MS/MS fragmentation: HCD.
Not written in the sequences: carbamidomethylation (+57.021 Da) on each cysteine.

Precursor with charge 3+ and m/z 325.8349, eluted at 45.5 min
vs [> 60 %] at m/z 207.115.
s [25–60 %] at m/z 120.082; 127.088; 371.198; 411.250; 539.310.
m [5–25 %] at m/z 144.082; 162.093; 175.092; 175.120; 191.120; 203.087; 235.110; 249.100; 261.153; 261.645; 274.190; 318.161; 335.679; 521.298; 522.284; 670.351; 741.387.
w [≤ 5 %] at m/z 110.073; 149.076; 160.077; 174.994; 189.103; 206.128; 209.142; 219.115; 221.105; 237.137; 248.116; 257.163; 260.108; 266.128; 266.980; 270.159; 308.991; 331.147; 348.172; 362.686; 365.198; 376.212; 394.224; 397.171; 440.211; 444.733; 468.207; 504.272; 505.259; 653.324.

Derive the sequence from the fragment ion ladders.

The precursor sits at m/z 325.8349 with charge 3+, so the neutral mass is 974.483 Da.

y ladder from the C-terminus, baseline water + proton = 19.018:
y1 175.120: +156.102 = R
y2 274.190: +99.070 = V
y3 411.250: +137.060 = H
y4 539.310: +128.060 = Q
y5 670.351: +131.041 = M
y6 741.387: +71.036 = A
From the last y ion to the intact peptide (MH+): 234.10 = a gap consistent with A + Y, or F + S, or H + P

So far the sequence reads <234.10>AMQHVR, with masses in place of the unread parts.

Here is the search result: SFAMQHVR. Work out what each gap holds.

234.10 Da is SF, whose residues add up to 234.100.
Peptide mass: 974.476 Da (calculated).

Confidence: near certain, 99%
Ion assignments:
175.12 y1 +R
274.19 y2 +V
411.25 y3 +H
206.13 y3++
539.31 y4 +Q
270.16 y4++
670.35 y5 +M
335.68 y5++
741.39 y6 +A
371.20 y6++
444.73 y7++ +F
235.11 b2 +SF
257.16 y2-NH3
394.22 y3-NH3
521.30 y4-H2O
522.28 y4-NH3
261.65 y4-NH3++
653.32 y5-NH3
362.69 y6-NH3++
207.12 a2
175.09 int AM-CO
191.12 int FA-CO
203.09 int AM
209.14 int HV-CO
219.12 int FA
237.14 int HV
260.11 int MQ
266.13 int QH
331.15 int AMQ
365.20 int QHV
397.17 int MQH
468.21 int AMQH
110.07 imm. H
120.08 imm. F